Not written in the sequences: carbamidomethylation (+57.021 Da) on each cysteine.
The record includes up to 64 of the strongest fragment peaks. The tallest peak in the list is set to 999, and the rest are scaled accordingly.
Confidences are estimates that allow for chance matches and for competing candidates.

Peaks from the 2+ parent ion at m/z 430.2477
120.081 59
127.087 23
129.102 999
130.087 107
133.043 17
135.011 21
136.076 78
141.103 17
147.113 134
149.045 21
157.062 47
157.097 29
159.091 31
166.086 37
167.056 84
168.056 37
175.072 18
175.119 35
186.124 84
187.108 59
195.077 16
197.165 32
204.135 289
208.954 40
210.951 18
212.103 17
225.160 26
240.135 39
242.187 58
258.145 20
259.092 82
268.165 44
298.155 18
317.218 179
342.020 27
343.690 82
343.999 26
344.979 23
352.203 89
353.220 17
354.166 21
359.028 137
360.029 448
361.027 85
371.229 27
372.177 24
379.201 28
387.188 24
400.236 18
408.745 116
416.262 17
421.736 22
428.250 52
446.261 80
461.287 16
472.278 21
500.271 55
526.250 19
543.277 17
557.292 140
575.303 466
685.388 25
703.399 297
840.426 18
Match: [+43.0058]-LKEEIGK
Confidence in the match: 90%
Monoisotopic mass: 858.4811 Da
Precursor mass error: -0.3 ppm
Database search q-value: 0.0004
Precursor neutral mass: 858.481 Da
Ions assigned:
mz,ion
129.102,a1+
130.087,y1-NH3+
147.113,y1+
157.097,b1+
186.124,y2-H2O+
187.108,y2-NH3+
204.135,y2+
240.135,internal KE-H2O
258.145,internal KE
259.092,internal EE
268.165,b2-NH3+
317.218,y3+
343.690,y6-NH3++
352.203,y6++
354.166,internal EEI-H2O
372.177,internal EEI
387.188,internal KEE
421.736,p-NH3++
428.250,y4-H2O+
446.261,y4+
500.271,internal KEEI
526.250,b4-NH3+
543.277,b4+
557.292,y5-H2O+
575.303,y5+
685.388,y6-H2O+
703.399,y6+

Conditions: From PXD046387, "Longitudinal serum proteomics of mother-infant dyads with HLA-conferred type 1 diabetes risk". Source species: Homo sapiens. The sample: material: serum; clinical group: HLA-conferred type 1 diabetes risk. Proteins were digested with trypsin. Which instrument and fragmentation? Q Exactive HF and HCD.